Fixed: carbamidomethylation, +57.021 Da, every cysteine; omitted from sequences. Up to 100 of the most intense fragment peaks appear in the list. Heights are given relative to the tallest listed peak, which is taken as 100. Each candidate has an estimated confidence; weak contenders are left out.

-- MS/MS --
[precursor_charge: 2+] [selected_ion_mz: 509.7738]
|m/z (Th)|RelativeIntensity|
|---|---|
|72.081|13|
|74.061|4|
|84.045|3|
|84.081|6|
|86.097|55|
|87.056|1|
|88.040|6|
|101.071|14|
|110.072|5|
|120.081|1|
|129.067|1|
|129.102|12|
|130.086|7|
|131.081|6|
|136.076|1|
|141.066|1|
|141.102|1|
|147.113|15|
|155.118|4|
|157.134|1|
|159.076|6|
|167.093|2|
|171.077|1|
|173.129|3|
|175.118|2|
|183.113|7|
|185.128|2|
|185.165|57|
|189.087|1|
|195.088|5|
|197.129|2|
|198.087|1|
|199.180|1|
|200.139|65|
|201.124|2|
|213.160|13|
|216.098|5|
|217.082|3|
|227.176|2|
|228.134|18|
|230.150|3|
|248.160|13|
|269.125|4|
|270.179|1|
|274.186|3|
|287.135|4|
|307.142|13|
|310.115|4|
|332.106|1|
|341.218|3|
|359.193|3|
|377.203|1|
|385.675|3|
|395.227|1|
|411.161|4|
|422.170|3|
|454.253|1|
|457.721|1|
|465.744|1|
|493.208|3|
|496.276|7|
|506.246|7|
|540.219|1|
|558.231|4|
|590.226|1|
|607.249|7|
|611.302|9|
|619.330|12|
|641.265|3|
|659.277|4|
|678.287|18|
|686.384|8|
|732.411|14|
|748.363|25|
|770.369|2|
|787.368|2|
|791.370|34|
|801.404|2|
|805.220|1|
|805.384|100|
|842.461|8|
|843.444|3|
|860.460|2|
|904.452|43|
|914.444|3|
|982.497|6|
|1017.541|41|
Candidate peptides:
- ASQLLEQ[+0.9840]TK - 99%
Chemical formula: C43H75N11O17 | Precursor error: -1.2 ppm | Matched intensity: 26% | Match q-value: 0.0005 | Order not shown by the fragments: A1-S2
Ion assignments:
  147.113 y1 +K
  248.160 y2 +T
  377.203 y3 +Q[+0.9840]
  506.246 y4 +E
  619.330 y5 +L
  732.411 y6 +L
  159.076 b2 +AS
  287.135 b3 +Q
  129.102 y1-H2O
  130.086 y1-NH3
  230.150 y2-H2O
  359.193 y3-H2O
  842.461 y7-H2O
  843.444 y7-NH3
  465.744 y8-NH3++
  141.066 b2-H2O
  269.125 b3-H2O
  496.276 b5-NH3
  131.081 a2
  74.061 imm(T)
  84.045 imm(E-H2O)
  84.081 imm(K-NH3)
  86.097 imm(L/I)
  101.071 imm(Q)

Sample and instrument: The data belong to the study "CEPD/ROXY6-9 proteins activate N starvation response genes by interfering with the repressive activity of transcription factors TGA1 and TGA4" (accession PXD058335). Material from Arabidopsis thaliana was analysed. Recorded for this sample: strain: Col-0; material: root; treatment: biotin 150 µM, 1 h; extract: streptavidin pull-down of biotinylated proteins. Protease for the digest: trypsin. The spectra were recorded on Q Exactive HF. Processing: isotope clusters collapsed and converted to charge 1; other peaks left as measured.